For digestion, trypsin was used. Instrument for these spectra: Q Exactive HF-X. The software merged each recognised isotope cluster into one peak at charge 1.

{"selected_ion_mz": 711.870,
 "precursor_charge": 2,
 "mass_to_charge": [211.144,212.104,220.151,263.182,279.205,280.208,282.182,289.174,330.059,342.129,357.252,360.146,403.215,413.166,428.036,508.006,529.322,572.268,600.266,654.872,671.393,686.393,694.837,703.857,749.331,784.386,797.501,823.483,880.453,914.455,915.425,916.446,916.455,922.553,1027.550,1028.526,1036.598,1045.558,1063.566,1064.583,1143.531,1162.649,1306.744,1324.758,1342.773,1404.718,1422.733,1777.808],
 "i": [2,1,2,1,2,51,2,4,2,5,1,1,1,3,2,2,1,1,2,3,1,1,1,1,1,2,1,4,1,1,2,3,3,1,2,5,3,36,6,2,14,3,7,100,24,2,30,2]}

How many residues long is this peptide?
12 residues long.

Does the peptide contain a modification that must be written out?
Yes. Modification list: a heavy SILAC label on R1, phosphorylation on S3 and a heavy SILAC label on R12.

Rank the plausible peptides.
#1 R(+6.02)GS(+79.97)NVALMLDVR(+6.02), 0.99

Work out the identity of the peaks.
y2: 280.208
y7: 823.483
y8: 922.553
y9: 1036.598
b2: 220.151
b5: 600.266
b7: 784.386
b8: 915.425
b10: 1143.531
b10^2: 572.268
y2-NH3: 263.182
y11-H3PO4: 1162.649
b3-H3PO4: 289.174
b4-H3PO4: 403.215
b10-H3PO4: 1045.558
parent: 1422.733

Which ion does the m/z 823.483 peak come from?
m/z: 823.483 | Ion: y7 | Description: the last 7 residues (ALMLDVR), charge 1+

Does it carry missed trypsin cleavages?
None.